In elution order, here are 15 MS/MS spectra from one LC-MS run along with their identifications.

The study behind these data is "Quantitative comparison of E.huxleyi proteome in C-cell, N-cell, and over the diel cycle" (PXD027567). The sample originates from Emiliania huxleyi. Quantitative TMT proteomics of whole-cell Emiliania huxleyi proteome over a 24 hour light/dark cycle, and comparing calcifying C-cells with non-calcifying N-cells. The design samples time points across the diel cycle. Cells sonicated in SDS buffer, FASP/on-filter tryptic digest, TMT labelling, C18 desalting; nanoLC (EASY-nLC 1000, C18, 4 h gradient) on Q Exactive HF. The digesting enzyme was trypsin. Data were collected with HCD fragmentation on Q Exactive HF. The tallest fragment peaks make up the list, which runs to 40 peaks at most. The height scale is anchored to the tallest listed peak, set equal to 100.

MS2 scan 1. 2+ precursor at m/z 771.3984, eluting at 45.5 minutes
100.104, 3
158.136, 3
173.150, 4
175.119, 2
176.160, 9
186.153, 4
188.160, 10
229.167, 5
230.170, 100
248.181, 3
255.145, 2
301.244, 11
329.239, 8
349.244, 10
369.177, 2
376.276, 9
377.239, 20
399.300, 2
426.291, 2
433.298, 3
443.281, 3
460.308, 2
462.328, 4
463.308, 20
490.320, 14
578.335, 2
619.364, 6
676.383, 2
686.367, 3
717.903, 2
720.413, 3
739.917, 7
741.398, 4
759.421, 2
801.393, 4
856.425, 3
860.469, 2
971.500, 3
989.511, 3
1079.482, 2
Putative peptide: (+229.16)-VNQDDYDSK(+229.16), secure, 99%
Fragment matches: 376.28 (y1) | 463.31 (y2) | 578.34 (y3) | 741.40 (y4) | 856.43 (y5) | 329.24 (b1) | 443.28 (b2) | 686.37 (b4) | 801.39 (b5) | 1079.48 (b7) | 301.24 (a1) | 230.17 (whole tag)

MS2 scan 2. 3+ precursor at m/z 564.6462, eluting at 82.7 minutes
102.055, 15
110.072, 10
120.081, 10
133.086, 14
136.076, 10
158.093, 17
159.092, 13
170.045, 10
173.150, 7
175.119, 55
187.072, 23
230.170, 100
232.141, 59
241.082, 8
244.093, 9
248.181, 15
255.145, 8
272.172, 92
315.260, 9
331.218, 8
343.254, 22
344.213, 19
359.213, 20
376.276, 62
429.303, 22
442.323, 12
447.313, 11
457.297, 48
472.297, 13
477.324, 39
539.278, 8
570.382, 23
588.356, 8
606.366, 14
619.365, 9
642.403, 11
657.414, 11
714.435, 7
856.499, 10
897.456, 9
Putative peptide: (+229.16)-GGILSGEGGEETK(+229.16), secure, 99%
Fragment matches: 376.28 (y1) | 477.32 (y2) | 606.37 (y3) | 344.21 (b2) | 457.30 (b3) | 570.38 (b4) | 657.41 (b5) | 714.44 (b6) | 588.36 (y3-H2O) | 429.30 (a3) | 244.09 (GEG internal) | 102.06 (Imm-E) | 230.17 (whole tag)

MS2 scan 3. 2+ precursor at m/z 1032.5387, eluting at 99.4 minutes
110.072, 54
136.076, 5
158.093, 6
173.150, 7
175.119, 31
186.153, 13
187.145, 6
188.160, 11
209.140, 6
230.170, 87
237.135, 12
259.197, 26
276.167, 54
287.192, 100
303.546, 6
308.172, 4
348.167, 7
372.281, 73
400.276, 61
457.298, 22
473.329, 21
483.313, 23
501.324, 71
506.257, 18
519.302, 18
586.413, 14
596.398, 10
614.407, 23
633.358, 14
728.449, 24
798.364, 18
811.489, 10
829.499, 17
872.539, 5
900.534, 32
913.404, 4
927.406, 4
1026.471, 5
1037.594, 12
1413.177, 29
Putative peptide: (+229.16)-GITINTAHVEYETETR selected as M+1, secure, 99%
Fragment matches: 175.12 (y1) | 276.17 (y2) | 506.26 (y4) | 798.36 (y6) | 927.41 (y7) | 1026.47 (y8) | 287.19 (b1) | 400.28 (b2) | 501.32 (b3) | 614.41 (b4) | 728.45 (b5) | 829.50 (b6) | 900.53 (b7) | 1037.59 (b8) | 519.30 (b8^2) | 633.36 (b10^2) | 158.09 (y1-NH3) | 483.31 (b3-H2O) | 596.40 (b4-H2O) | 811.49 (b6-H2O) | 259.20 (a1) | 372.28 (a2) | 473.33 (a3) | 586.41 (a4) | 872.54 (a7) | 209.14 (HV-CO internal) | 237.14 (HV internal) | 308.17 (AHV internal) | 110.07 (Imm-H) | 136.08 (Imm-Y) | 230.17 (whole tag)

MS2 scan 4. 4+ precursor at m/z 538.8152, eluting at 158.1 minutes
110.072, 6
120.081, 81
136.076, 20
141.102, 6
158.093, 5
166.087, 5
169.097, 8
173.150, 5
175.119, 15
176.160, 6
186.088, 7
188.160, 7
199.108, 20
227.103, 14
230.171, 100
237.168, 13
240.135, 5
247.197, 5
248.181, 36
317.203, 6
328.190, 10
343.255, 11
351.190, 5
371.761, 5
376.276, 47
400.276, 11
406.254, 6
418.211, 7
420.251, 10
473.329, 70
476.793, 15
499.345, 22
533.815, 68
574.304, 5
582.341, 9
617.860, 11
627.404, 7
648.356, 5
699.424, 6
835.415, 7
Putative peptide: (+229.16)-RPGDALLNPAAFPEPK(+229.16) selected as M+1, secure, 99%
Fragment matches: 376.28 (y1) | 473.33 (y2) | 237.17 (y2^2) | 699.42 (y4) | 328.19 (b4^2) | 420.25 (b6^2) | 476.79 (b7^2) | 533.82 (b8^2) | 582.34 (b9^2) | 617.86 (b10^2) | 141.10 (PA-CO internal) | 169.10 (PA internal) | 199.11 (PE-CO internal) | 227.10 (PE internal) | 240.14 (PAA internal) | 120.08 (Imm-F) | 230.17 (whole tag)

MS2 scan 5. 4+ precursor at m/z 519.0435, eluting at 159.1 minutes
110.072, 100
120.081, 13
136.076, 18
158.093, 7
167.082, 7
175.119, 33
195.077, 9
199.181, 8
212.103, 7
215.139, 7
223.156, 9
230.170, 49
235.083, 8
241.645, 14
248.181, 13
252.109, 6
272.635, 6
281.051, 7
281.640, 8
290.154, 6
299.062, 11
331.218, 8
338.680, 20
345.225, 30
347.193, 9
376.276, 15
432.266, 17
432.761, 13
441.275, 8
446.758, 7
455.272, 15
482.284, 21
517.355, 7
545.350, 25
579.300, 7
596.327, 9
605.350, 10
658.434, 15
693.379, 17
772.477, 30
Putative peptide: (+229.16)-TTLLNHILEDPNHGLR selected as M+1, secure, 99%
Fragment matches: 175.12 (y1) | 345.23 (y3) | 482.28 (y4) | 241.65 (y4^2) | 596.33 (y5) | 693.38 (y6) | 347.19 (y6^2) | 331.22 (b1) | 432.27 (b2) | 545.35 (b3) | 658.43 (b4) | 772.48 (b5) | 455.27 (b6^2) | 158.09 (y1-NH3) | 579.30 (y5-NH3) | 290.15 (y5-NH3^2) | 338.68 (y6-NH3^2) | 446.76 (b6-NH3^2) | 517.36 (a3) | 212.10 (PN internal) | 215.14 (TL internal) | 252.11 (NH internal) | 110.07 (Imm-H) | 230.17 (whole tag)

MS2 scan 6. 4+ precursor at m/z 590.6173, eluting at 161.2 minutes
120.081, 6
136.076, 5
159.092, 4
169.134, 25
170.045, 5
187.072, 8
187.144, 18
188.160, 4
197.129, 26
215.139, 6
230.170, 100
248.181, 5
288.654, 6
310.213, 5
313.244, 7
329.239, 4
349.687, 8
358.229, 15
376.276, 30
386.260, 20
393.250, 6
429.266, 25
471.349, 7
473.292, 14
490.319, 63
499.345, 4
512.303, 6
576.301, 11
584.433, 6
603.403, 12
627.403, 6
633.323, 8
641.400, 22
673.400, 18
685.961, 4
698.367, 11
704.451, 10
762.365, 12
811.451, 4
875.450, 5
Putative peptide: (+229.16)-QAM(+15.99)GELIK(+229.16)PVITINK(+229.16) selected as M+1, secure, 99%
Fragment matches: 376.28 (y1) | 490.32 (y2) | 603.40 (y3) | 704.45 (y4) | 685.96 (y8^2) | 358.23 (b1) | 429.27 (b2) | 576.30 (b3) | 633.32 (b4) | 762.37 (b5) | 875.45 (b6) | 673.40 (b8^2) | 473.29 (y2-NH3) | 512.30 (b3-CH4SO) | 698.37 (b5-CH4SO) | 811.45 (b6-CH4SO) | 169.13 (PV-CO internal) | 187.07 (GE internal) | 187.14 (IT-CO internal) | 197.13 (PV internal) | 215.14 (IT internal) | 310.21 (PVI internal) | 471.35 (IK(+229.16) internal) | 584.43 (LIK(+229.16) internal) | 230.17 (whole tag)

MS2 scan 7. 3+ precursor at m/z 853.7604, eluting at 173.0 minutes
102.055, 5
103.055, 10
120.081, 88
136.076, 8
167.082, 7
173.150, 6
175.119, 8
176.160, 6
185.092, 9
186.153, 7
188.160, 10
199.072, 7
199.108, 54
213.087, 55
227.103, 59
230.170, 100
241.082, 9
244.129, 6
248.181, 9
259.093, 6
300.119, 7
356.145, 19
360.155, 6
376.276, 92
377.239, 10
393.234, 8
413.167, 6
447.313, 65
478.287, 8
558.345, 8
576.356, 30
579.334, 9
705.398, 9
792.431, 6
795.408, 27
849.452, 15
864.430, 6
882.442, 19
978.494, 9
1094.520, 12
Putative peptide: (+229.16)-FTTTDSPDFLPEEGSEEAK(+229.16) selected as M+1, secure, 99%
Fragment matches: 376.28 (y1) | 447.31 (y2) | 576.36 (y3) | 705.40 (y4) | 792.43 (y5) | 849.45 (y6) | 978.49 (y7) | 377.24 (b1) | 478.29 (b2) | 579.33 (b3) | 795.41 (b5) | 882.44 (b6) | 1094.52 (b8) | 558.35 (y3-H2O) | 864.43 (b6-H2O) | 167.08 (SP-H2O internal) | 185.09 (SP internal) | 199.11 (PE-CO internal) | 213.09 (PD internal) | 227.10 (PE internal) | 241.08 (EE-H2O internal) | 259.09 (EE internal) | 300.12 (DSP internal) | 356.15 (PEE internal) | 360.16 (PDF internal) | 413.17 (PEEG internal) | 102.06 (Imm-E) | 120.08 (Imm-F) | 230.17 (whole tag)

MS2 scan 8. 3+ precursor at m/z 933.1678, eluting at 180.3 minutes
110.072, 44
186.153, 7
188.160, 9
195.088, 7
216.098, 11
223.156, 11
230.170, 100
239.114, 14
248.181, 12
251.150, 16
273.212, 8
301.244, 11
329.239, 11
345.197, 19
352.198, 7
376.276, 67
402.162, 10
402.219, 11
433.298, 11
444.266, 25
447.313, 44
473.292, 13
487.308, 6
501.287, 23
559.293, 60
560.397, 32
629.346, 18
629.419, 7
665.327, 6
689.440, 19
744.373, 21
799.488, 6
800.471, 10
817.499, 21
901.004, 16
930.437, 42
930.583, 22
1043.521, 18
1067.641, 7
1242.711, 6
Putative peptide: (+229.16)-DGVQDGEISQADLATHLQELAK(+229.16) selected as M+1, secure, 99%
Fragment matches: 376.28 (y1) | 447.31 (y2) | 560.40 (y3) | 689.44 (y4) | 817.50 (y5) | 930.58 (y6) | 1067.64 (y7) | 345.20 (b1) | 402.22 (b2) | 501.29 (b3) | 629.35 (b4) | 744.37 (b5) | 930.44 (b7) | 1043.52 (b8) | 799.49 (y5-H2O) | 800.47 (y5-NH3) | 473.29 (a3) | 216.10 (SQ internal) | 223.16 (HL-CO internal) | 239.11 (TH internal) | 251.15 (HL internal) | 352.20 (THL internal) | 402.16 (SQAD internal) | 110.07 (Imm-H) | 230.17 (whole tag)

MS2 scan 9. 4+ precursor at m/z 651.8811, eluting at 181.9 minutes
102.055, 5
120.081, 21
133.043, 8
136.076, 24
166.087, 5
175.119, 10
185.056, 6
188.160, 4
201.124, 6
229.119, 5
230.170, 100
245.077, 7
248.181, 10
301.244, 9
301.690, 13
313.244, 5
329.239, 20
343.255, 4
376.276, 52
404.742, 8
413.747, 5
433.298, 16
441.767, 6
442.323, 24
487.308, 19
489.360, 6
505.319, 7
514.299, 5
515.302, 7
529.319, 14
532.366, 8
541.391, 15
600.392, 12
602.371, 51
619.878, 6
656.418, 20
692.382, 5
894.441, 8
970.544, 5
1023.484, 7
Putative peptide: (+229.16)-VIVDSTGC(+57.02)LDLEK(+229.16)IPEK(+229.16) selected as M+1, probable, 90%
Fragment matches: 376.28 (y1) | 505.32 (y2) | 602.37 (y3) | 301.69 (y3^2) | 329.24 (b1) | 442.32 (b2) | 541.39 (b3) | 656.42 (b4) | 487.31 (y2-H2O) | 301.24 (a1) | 201.12 (LD-CO internal) | 229.12 (LD internal) | 600.39 (LEK(+229.16) internal) | 102.06 (Imm-E) | 133.04 (Imm-C(cam)) | 230.17 (whole tag)

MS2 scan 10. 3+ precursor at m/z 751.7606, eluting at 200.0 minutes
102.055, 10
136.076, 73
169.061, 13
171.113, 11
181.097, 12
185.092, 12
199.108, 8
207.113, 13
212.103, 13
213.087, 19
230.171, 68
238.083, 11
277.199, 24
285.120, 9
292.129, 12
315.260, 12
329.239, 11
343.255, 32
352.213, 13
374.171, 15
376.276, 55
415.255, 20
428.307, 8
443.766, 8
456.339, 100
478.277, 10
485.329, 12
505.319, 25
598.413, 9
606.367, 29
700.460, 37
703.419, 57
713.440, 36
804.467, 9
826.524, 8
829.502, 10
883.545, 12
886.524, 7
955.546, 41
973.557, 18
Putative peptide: (+229.16)-ILPFEGSLAYQTPTEK(+229.16) selected as M+1, secure, 99%
Fragment matches: 376.28 (y1) | 505.32 (y2) | 606.37 (y3) | 703.42 (y4) | 352.21 (y4^2) | 804.47 (y5) | 343.26 (b1) | 456.34 (b2) | 700.46 (b4) | 829.50 (b5) | 886.52 (b6) | 973.56 (b7) | 955.55 (b7-H2O) | 315.26 (a1) | 171.11 (TP-CO internal) | 181.10 (TP-H2O internal) | 199.11 (TP internal) | 292.13 (YQ internal) | 374.17 (PFE internal) | 102.06 (Imm-E) | 136.08 (Imm-Y) | 230.17 (whole tag)

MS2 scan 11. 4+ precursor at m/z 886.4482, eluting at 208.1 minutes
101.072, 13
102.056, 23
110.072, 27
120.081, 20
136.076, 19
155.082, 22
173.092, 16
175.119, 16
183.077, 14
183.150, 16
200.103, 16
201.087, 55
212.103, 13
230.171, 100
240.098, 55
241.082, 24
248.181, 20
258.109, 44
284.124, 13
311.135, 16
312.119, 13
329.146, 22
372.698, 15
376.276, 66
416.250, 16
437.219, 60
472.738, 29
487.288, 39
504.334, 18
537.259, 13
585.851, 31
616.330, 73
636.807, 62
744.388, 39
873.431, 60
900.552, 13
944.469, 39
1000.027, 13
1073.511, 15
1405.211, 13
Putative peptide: (+229.16)-WAEQEAEQAAAEGAVEEVEDNRPLWQK(+229.16) selected as M+1, probable, 90%
Fragment matches: 376.28 (y1) | 504.33 (y2) | 900.55 (y5) | 585.85 (y7^2) | 1000.03 (y15^2) | 416.25 (b1) | 487.29 (b2) | 616.33 (b3) | 744.39 (b4) | 873.43 (b5) | 944.47 (b6) | 1073.51 (b7) | 240.10 (AEG-H2O internal) | 258.11 (AEG internal) | 311.14 (AEQ-H2O internal) | 329.15 (AEQ internal) | 101.07 (Imm-Q) | 102.06 (Imm-E) | 230.17 (whole tag)

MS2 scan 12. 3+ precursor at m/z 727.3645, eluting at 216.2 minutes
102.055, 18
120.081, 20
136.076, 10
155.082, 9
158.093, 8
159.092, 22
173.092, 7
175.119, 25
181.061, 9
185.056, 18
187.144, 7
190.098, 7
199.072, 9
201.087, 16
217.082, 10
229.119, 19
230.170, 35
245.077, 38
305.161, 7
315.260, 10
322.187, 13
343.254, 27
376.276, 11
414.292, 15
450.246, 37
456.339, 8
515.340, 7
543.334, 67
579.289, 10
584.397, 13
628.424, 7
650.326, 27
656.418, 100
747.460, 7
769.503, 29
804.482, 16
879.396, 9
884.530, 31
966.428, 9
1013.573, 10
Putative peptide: (+229.16)-LAELLDEAESGGDAEGAFR selected as M+1, secure, 99%
Fragment matches: 175.12 (y1) | 322.19 (y2) | 450.25 (y4) | 579.29 (y5) | 650.33 (y6) | 879.40 (y9) | 966.43 (y10) | 343.25 (b1) | 414.29 (b2) | 543.33 (b3) | 656.42 (b4) | 769.50 (b5) | 884.53 (b6) | 1013.57 (b7) | 158.09 (y1-NH3) | 305.16 (y2-NH3) | 315.26 (a1) | 515.34 (a3) | 628.42 (a4) | 173.09 (AE-CO internal) | 199.07 (ES-H2O internal) | 201.09 (AE internal) | 217.08 (ES internal) | 229.12 (LD internal) | 245.08 (DE internal) | 102.06 (Imm-E) | 120.08 (Imm-F) | 230.17 (whole tag)

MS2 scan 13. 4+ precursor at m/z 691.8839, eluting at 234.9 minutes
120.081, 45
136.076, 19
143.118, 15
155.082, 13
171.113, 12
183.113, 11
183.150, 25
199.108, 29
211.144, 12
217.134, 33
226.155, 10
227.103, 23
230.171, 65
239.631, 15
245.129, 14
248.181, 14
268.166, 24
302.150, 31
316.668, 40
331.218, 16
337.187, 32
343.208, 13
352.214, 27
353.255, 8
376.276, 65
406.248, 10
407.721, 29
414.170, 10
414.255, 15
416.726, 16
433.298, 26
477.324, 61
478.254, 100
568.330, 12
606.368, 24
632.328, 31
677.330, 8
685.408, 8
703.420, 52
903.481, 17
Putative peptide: (+229.16)-TM(+15.99)PGVTAPFGLFDPLGLTPETK(+229.16) selected as M+1, probable, 90%
Fragment matches: 376.28 (y1) | 477.32 (y2) | 606.37 (y3) | 703.42 (y4) | 352.21 (y4^2) | 331.22 (b1) | 478.25 (b2) | 632.33 (b4) | 903.48 (b7) | 685.41 (y4-H2O) | 343.21 (y4-H2O^2) | 414.26 (b2-CH4SO) | 568.33 (b4-CH4SO) | 143.12 (GL-CO internal) | 155.08 (PG internal) | 171.11 (GL internal) | 183.15 (PL-CO internal) | 199.11 (TP internal) | 211.14 (PL internal) | 217.13 (PF-CO internal) | 227.10 (PE internal) | 245.13 (PF internal) | 268.17 (PLG internal) | 302.15 (PFG internal) | 677.33 (PFGLFD internal) | 120.08 (Imm-F) | 230.17 (whole tag)

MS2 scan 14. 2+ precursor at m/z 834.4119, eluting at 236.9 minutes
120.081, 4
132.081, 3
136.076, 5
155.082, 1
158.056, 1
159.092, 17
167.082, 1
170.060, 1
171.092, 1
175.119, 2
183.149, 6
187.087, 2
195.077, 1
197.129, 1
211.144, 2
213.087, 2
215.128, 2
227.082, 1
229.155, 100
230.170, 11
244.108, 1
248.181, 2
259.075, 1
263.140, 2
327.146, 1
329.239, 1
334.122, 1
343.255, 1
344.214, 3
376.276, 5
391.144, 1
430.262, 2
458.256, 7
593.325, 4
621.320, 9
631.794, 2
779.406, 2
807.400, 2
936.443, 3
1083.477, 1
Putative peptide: (+229.16)-NNYWEM(+15.99)WGLPL, secure, 99%
Fragment matches: 229.16 (y2) | 344.21 (b1) | 458.26 (b2) | 621.32 (b3) | 807.40 (b4) | 936.44 (b5) | 1083.48 (b6) | 211.14 (y2-H2O) | 430.26 (a2) | 593.33 (a3) | 779.41 (a4) | 244.11 (WG internal) | 334.12 (M(+15.99)W internal) | 391.14 (M(+15.99)WG internal) | 136.08 (Imm-Y) | 159.09 (Imm-W) | 230.17 (whole tag)

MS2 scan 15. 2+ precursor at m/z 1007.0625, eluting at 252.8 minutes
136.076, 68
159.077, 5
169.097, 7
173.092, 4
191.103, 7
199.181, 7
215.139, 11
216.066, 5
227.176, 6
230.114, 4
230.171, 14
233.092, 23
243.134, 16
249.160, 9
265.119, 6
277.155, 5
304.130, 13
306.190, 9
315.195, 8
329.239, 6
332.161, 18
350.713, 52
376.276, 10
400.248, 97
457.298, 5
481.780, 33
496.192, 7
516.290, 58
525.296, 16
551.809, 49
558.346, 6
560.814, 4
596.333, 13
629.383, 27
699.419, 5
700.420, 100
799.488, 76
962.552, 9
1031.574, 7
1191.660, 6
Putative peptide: (+229.16)-VGATAAVYSAAILEYLTA, secure, 99%
Fragment matches: 191.10 (y2) | 329.24 (b1) | 457.30 (b3) | 558.35 (b4) | 629.38 (b5) | 700.42 (b6) | 799.49 (b7) | 962.55 (b8) | 1191.66 (b11) | 173.09 (y2-H2O) | 1031.57 (b9-H2O) | 230.11 (GAT internal) | 136.08 (Imm-Y) | 230.17 (whole tag)